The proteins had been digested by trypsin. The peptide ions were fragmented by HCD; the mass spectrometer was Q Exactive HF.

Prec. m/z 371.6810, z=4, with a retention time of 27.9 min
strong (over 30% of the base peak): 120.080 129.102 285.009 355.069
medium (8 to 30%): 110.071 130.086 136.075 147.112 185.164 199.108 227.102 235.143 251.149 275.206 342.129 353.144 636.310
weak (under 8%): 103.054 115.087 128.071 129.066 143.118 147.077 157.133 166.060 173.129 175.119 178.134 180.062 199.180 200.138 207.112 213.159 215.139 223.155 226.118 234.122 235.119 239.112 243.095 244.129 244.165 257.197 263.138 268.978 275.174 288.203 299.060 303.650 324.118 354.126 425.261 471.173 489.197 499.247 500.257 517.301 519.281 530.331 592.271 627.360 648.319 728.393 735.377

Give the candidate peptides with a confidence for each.
LHPEDFPEEDKK
ID confidence: 99%

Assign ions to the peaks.
imm F at 120.08, y_1-H2O at 129.10, b_2 at 251.15, imm H at 110.07, y_1 at 147.11, y_1-NH3 at 130.09, int(PED) at 342.13, y_2 at 275.21, int(PEED) at 471.17, b_5 at 592.27, a_2 at 223.16, y_5 at 648.32, y_4 at 519.28, y_2-H2O at 257.20, int(PED-H2O) at 324.12, int(PEDF) at 489.20

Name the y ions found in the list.
y1, y2, y4 and y5.

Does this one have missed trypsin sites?
1 in total, after K11.

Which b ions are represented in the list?
b2 and b5.